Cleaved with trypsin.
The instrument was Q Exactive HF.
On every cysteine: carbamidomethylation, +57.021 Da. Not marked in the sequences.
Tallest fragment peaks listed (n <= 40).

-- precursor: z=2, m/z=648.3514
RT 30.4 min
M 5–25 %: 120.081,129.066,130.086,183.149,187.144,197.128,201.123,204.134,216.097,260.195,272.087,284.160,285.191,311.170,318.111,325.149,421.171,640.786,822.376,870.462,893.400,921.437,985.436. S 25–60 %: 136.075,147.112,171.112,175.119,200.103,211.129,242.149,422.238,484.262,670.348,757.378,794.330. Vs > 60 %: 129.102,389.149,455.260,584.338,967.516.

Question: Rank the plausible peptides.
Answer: LGASPLSSGAPPGGK
Confidence in the match: 0.99

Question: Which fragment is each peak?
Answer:
y5 455.260
y1-H2O 129.102
y11 967.516
y9 757.378
b2 171.112
y1 147.112
y11^2+ 484.262
y8 670.348
b3 242.149
b4-H2O 311.170
y1-NH3 130.086
y10 870.462
internal GAS 216.097
y2 204.134

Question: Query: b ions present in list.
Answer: b2 and b3.

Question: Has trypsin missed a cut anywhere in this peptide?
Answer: No site was missed.

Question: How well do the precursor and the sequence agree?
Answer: The computed m/z is 648.3513; the error is therefore +0.1 ppm.

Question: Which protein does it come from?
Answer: Transducin-like enhancer protein 1 isoform X1 (LOC116290564, A0A6P8HCW6, Actinia tenebrosa), residues 432 to 446.